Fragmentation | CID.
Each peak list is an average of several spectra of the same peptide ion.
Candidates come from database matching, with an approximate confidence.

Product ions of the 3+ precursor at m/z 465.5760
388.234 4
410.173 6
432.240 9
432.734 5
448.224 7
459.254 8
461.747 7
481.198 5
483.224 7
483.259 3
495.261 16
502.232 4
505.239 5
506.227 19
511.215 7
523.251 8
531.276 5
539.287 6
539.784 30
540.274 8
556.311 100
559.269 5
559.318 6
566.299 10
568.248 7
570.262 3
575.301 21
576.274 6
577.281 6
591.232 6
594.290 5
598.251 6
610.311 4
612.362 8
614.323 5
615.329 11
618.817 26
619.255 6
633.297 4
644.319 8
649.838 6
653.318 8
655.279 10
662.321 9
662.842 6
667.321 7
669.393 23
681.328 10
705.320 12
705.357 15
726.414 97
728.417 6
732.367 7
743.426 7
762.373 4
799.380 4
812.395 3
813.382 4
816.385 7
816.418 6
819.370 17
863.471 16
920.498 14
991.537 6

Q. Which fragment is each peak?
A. [(556.311, "y5"), (726.414, "y7"), (539.784, "y11++"), (618.817, "y13++"), (669.393, "y6"), (575.301, "y12++"), (863.471, "y8"), (920.498, "y9"), (566.299, "y12-H2O++"), (432.240, "y8++"), (539.287, "y5-NH3"), (991.537, "y10"), (432.734, "y8++ 13C"), (531.276, "y11-NH3++")]

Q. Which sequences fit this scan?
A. ASSASAGHGLPGNLR
Confidence: 99%

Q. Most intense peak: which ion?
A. m/z: 556.311 | Ion: y5 | Description: the last 5 residues (PGNLR), charge 1+

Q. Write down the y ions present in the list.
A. y5, y6, y7, y8, y9, y10, y11, y12 and y13.

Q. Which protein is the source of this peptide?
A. Anthocyanidin 3-O-glucosyltransferase (BZ1, P16166), residues 61 to 75.